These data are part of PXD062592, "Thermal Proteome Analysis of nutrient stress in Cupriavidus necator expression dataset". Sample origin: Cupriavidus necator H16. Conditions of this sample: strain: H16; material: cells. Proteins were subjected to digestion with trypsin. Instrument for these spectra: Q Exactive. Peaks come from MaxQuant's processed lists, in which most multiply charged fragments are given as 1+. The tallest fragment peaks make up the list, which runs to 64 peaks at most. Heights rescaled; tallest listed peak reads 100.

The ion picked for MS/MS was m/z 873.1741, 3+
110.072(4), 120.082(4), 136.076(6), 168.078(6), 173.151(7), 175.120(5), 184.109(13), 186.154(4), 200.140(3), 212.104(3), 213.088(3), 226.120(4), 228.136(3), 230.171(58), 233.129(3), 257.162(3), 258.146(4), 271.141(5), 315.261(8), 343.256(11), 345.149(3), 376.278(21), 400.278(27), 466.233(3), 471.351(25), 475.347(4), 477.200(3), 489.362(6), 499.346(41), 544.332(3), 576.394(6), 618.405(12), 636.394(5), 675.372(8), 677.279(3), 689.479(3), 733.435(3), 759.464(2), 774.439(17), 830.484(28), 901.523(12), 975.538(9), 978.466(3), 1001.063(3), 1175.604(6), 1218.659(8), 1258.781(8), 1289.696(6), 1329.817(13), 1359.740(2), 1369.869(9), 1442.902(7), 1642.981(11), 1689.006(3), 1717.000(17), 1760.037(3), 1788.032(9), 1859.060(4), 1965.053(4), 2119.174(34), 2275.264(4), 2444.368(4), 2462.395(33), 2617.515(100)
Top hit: [+229.1629]-LGVPYTDAEIAK[+229.1629]APDELK[+229.1629]
Conf.: 99%
Mods: a TMT 6/10/11-plex tag on the N-terminus, a TMT 6/10/11-plex tag on K12 and a TMT 6/10/11-plex tag on K18; Chemical formula: C111[13C]12H200N23[15N]3O35; Monoisotopic mass: 2616.4983 Da; Mass error: +0.8 ppm; Backbone bonds with an ion: 14 of 17; Protein: Cbb3-type cytochrome oxidase, monoheme subunit II (ccoO, Q0K9A7); Protein positions: 169-186
Peaks accounted for: 2617.515 is precursor+, 230.171 is intact tag, 499.346 is b3+, 2119.174 is y15+, 830.484 is y5+, 400.278 is b2+, 471.351 is a3+, 376.278 is y1+, 1717.000 is b12+, 1329.817 is y8+, 901.523 is y6+, 618.405 is y3+, 1642.981 is y11+, 343.256 is b1+, 975.538 is b7+, 1788.032 is b13+, 1258.781 is y7+, 315.261 is a1+, 1442.902 is y9+, 136.076 is imm Y, 489.362 is y2+, 2275.264 is y17+, 1859.060 is y13+, 1689.006 is a12+, 677.279 is PYTDAE internal, 477.200 is PYTD internal, 733.435 is y4+, 213.088 is PD internal, 1760.037 is a13+, 759.464 is b5+, 1359.740 is b11+